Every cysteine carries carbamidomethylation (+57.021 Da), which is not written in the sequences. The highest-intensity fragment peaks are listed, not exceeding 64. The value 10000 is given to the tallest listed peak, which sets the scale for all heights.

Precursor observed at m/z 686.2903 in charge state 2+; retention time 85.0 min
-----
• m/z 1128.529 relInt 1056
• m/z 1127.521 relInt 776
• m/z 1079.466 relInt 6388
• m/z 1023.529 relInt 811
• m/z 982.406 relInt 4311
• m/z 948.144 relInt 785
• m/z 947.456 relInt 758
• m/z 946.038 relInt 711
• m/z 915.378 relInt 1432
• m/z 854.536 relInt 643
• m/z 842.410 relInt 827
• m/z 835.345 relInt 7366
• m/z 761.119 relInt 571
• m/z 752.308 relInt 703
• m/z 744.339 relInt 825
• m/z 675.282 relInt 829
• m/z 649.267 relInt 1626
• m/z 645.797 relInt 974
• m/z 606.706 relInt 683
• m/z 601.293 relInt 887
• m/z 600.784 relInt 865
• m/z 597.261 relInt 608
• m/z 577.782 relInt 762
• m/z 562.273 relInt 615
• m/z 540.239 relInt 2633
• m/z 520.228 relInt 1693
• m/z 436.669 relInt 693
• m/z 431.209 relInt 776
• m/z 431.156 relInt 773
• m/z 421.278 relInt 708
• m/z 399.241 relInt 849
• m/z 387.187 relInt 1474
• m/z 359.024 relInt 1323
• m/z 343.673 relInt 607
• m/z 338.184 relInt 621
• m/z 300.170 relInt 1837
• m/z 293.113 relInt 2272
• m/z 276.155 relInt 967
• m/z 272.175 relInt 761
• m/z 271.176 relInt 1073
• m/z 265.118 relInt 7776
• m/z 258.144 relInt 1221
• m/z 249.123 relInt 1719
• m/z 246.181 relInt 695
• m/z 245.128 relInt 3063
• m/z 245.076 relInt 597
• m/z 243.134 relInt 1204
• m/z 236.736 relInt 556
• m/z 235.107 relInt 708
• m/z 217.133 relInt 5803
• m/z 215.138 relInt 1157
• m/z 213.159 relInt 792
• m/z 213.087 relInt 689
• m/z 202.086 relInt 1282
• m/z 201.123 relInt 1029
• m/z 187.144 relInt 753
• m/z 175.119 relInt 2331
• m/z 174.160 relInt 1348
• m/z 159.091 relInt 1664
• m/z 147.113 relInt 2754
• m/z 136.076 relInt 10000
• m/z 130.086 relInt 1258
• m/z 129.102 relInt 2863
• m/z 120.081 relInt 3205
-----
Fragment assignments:
mz,ion
147.113,y1 +K
276.155,y2 +E
520.228,y4 +DE
649.267,y5 +E
835.345,y6 +W
982.406,y7 +F
1079.466,y8 +P
540.239,y8^2+
293.113,b2 +YE
129.102,y1-H2O
130.086,y1-NH3
258.144,y2-H2O
387.187,y3-H2O
265.118,a2
217.133,internal-PF-CO
245.076,internal-ED
245.128,internal-PF
431.156,internal-WED
431.209,internal-PFW
120.081,immonium F
136.076,immonium Y
159.091,immonium W
Suggested sequence: YEPFWEDEEK [99%]
Mods: none | Formula: C64H82N12O22 | Theoretical neutral mass: 1370.5667 Da | Precursor error: -0.4 ppm | Share of listed intensity explained: 64% | Bond coverage: 7 of 9 | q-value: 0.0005 | From protein: Proteinase-activated receptor 1 (F2R, P25116) | Order not fixed by the main ion series: Y1-E2, D7-E8

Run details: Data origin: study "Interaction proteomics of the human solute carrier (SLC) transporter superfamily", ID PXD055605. Sample source (organism): Homo sapiens. Conditions of this sample: strain: HEK 293 Jump In T-REx; material: cells; genotype: overexpression of strep-HA-tagged SLC15A3; treatment: doxycycline induction; dose: 1 µg/mL doxycycline; time: 24 h induction; medium: high-glucose DMEM with 10% FBS; extract: StrepTactin affinity purification. Proteins were cut into peptides with trypsin. These are HCD spectra acquired on Q Exactive.